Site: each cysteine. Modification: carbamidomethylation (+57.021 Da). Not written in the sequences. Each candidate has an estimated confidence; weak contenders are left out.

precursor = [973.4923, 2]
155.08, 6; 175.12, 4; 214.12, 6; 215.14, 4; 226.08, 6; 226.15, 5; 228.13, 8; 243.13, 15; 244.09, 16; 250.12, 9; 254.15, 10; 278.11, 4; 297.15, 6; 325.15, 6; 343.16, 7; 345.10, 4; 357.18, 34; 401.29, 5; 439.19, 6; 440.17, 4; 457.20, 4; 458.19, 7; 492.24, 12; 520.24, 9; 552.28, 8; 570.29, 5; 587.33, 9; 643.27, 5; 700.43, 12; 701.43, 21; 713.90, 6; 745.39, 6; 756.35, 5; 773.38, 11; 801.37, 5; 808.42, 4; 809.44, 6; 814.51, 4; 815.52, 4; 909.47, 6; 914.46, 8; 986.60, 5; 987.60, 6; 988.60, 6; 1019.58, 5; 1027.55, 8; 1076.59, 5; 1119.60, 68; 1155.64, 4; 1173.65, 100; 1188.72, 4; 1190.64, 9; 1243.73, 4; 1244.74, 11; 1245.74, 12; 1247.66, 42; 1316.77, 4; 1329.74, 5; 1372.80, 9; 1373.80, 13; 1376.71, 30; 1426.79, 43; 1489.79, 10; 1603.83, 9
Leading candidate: ENVNLEGAPLTYEDLLR
Match confidence: 0.99
Calculated monoisotopic mass: 1944.9793 Da
Mass error: -4.7 ppm
Share of listed intensity explained: 35%
Backbone bonds with an ion: 11 of 16
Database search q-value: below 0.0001
Order taken from the database: E1-N2, P9-L10, Y12-D14
Annotation: 175.12: y1, 226.08: b2-H2O, 244.09: b2, 325.15: b3-H2O, 343.16: b3, 401.29: y3, 439.19: b4-H2O, 440.17: b4-NH3, 457.20: b4, 552.28: b5-H2O, 570.29: b5, 756.35: b7, 808.42: y6, 909.47: y7, 1119.60: y9, 1190.64: y10, 1247.66: y11, 1376.71: y12, 1489.79: y13, 1603.83: y14
Likely co-fragmented peptide: IENYPGVPGPLSGYELLK (2+), giving 243.13: b2, 357.18: b3, 520.24: b4, 773.38: b7, 809.44: y7, 1019.58: y9, 1076.59: y10, 1173.65: y11, 1329.74: y13, 1426.79: y14

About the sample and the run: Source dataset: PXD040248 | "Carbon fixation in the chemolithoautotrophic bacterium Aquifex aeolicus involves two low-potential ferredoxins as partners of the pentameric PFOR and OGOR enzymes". Source organism: Aquifex aeolicus. The sample: strain: VF5; material: cells; medium: SME mineral medium with thiosulfate under H2/CO2; time: late exponential phase; extract: total protein extract (5% SDS), S-Trap digestion. Proteolytic enzyme: trypsin. Fragment spectra were generated by HCD and measured on Q Exactive.